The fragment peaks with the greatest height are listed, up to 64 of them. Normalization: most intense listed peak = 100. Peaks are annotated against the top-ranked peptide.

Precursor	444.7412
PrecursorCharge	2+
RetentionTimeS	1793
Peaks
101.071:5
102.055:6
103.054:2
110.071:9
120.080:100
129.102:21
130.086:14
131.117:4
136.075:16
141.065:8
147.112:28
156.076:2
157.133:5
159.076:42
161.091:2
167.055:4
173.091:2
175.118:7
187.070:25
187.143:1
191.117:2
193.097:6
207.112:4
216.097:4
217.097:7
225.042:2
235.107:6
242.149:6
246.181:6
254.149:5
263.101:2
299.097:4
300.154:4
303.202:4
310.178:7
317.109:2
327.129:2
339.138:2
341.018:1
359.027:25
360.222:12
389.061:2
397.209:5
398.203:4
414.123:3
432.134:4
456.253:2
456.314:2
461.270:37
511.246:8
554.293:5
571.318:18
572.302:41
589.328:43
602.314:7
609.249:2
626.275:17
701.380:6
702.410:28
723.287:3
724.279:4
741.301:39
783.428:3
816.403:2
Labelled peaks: 147.11 is y1, 246.18 is y2, 303.20 is y3, 360.22 is y4, 461.27 is y5, 589.33 is y6, 702.41 is y7, 187.07 is b2, 300.15 is b3, 129.10 is y1-H2O, 130.09 is y1-NH3, 571.32 is y6-H2O, 572.30 is y6-NH3, 511.25 is b5-H2O, 626.28 is b7-NH3, 159.08 is a2, 216.10 is int. TGG, 242.15 is int. IQ, 101.07 is Imm-Q
First choice: DAIQTGGVK (prob. 0.99)
Modifications: none
Calculated mass: 887.4712 Da
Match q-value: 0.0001
Protein match: Glucans biosynthesis glucosyltransferase H (opgH, Q9KSG9)
Location: 42-50
Precursor neutral mass: 887.468 Da
Order not shown by the fragments: D1-A2

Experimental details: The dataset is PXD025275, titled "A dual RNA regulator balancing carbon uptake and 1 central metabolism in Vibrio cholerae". The sample was obtained from Vibrio cholerae O1 biovar El Tor str. N16961. Co-immunoprecipitation proteomics to identify proteins binding the small protein VcdP in Vibrio cholerae. Wild-type cells carrying an empty vector control or a SPA-tagged VcdP over-expression plasmid were pulled down with anti-FLAG antibody, in three replicates each. Enzyme used for proteolysis: trypsin. Acquisition details: instrument Q Exactive Plus, fragmentation HCD.